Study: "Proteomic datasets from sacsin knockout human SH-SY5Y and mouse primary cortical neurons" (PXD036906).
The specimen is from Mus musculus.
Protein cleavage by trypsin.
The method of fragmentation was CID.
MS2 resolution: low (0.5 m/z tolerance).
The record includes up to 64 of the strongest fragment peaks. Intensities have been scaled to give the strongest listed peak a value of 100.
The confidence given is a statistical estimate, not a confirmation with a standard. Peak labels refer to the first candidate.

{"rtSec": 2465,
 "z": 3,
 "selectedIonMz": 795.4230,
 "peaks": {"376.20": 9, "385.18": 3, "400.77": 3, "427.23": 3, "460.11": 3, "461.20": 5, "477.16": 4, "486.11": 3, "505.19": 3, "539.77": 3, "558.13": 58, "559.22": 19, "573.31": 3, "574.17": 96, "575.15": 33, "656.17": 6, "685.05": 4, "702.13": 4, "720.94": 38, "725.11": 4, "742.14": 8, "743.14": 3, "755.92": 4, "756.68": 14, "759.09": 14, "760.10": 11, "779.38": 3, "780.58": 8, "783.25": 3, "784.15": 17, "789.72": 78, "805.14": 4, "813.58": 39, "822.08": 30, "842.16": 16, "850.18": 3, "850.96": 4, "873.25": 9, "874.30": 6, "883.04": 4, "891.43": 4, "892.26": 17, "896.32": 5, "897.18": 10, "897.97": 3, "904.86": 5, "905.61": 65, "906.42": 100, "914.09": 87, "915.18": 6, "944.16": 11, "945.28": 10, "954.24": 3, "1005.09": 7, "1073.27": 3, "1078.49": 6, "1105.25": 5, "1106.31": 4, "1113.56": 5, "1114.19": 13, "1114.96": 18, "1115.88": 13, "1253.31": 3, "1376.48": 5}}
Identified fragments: 376.20 y(1)+ +K[TMT6plex], 477.16 y(2)+ +T, 574.17 y(3)+ +P, 702.13 y(4)+ +Q, 759.09 y(5)+ +G, 873.25 y(6)+ +N, 944.16 y(7)+ +A, 1073.27 y(8)+ +E, 822.08 y(14)++, 914.09 y(16)++ +PS, 558.13 b(3)+ +[TMT6plex]-GRD, 742.14 b(5)+ +PS, 896.32 b(7)+ +PG, 505.19 b(8)++ +L, 656.17 b(11)++ +SSQ, 720.94 b(12)++ +E, 756.68 b(13)++ +A, 813.58 b(14)++ +N, 842.16 b(15)++ +G, 906.42 b(16)++ +Q, 954.24 b(17)++ +P, 1005.09 b(18)++ +T, 460.11 y(2)-NH3+, 725.11 b(5)-NH3+, 1078.49 b(9)-H2O+, 897.18 b(16)-H2O++ or b(16)-NH3++, 559.22 b(3)+ 13C, 575.15 y(3)+ 13C, 743.14 b(5)+ 13C, 874.30 y(6)+ 13C
Ranking:
1. [TMT6plex]-GRDPSPGLSSQEANGQPTK[TMT6plex] [almost certain]
Modifications: a TMT 6/10/11-plex tag on the N-terminus and a TMT 6/10/11-plex tag on K19; Calculated monoisotopic mass: 2383.2497 Da; Share of listed intensity explained: 66%; Stretches of unproven order: G1-D3, P4-S5, P6-G7, S9-Q11